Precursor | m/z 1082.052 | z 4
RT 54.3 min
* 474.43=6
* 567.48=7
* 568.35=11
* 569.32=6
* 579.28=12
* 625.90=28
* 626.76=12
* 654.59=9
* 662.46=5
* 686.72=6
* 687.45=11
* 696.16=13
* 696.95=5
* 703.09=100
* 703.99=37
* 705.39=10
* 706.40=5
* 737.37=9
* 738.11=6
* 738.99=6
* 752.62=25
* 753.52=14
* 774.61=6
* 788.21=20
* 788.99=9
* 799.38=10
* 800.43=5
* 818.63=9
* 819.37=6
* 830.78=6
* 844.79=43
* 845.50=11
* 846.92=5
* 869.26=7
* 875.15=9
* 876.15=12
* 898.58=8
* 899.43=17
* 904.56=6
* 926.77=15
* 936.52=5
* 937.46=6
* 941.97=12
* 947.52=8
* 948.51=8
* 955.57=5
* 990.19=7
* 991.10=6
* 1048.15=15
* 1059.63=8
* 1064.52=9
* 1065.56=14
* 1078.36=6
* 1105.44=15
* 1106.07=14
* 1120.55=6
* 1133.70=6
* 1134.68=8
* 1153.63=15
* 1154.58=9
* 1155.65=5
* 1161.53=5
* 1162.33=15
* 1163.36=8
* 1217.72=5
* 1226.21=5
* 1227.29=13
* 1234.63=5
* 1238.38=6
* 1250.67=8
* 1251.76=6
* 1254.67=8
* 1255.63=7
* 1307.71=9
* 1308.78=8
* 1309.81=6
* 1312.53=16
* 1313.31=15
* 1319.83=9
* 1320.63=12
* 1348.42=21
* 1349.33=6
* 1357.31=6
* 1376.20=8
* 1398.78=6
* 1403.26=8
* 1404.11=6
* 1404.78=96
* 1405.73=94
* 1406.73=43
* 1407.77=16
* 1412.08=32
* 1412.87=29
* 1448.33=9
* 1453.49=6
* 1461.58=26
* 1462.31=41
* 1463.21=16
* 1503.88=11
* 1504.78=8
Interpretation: RLQAVHLEGEKEIAIYQDDLEGDAQVPGPPTGVHASEISR [high]
PTMs: none; Chemical formula: C187H298N54O64; Explained intensity: 52%; Backbone bonds with an ion: 22 of 39; Protein: Myomesin-2 (MYOM2, P54296); Location: 485-524; Protein's organism: Homo sapiens; Order taken from the database: R1-V5, G9-E10, K11-E12, I13-A14, D18-L20, A24-V26, P30-T31, A35-R40
Fragment ions: y14++ at 703.09, y14 at 1404.78, y14 M+1 at 1405.73, b15++ at 844.79, y27++ or b25++ at 1412.08, y12++ at 625.90, b26++ at 1461.58, b13++ or y15++ at 752.62, b14++ at 788.21, b23++ at 1312.53, y11 at 1153.63, b12++ at 696.16, b5 at 568.35, y15 or b13 at 1503.88, b6-H2O at 687.45, b6 at 705.39, y7 at 799.38, y11 M+1 at 1154.58, y13++ at 654.59, y25++ at 1319.83, b7 at 818.63, y13 at 1307.71, y26++ at 1376.20, y12 at 1250.67, b8 at 947.52, y13 M+1 at 1308.78, y8 at 898.58, b22++ at 1254.67, b10++ at 567.48, b17++ at 990.19, b10 at 1133.70, y24++ at 1238.38, y12 M+1 at 1251.76, y9-H2O at 937.46, b8++ at 474.43, b20++ at 1161.53, b21++ at 1226.21, y9 at 955.57, y6 at 662.46, b6 M+1 at 706.40

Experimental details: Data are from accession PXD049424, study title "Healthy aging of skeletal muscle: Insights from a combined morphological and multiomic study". Organism of origin: Homo sapiens. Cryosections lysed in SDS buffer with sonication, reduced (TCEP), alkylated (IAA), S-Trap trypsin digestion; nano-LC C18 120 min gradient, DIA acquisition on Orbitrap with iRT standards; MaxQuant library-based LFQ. Sample details: material: skeletal muscle biopsy; clinical group: healthy (no neuromuscular disorder); extract: whole tissue protein lysate, tryptic digest. The proteins underwent trypsin digestion. Run on Orbitrap Fusion Lumos, fragmented with HCD. Fragments were measured at unit resolution, so match them within 0.5 m/z.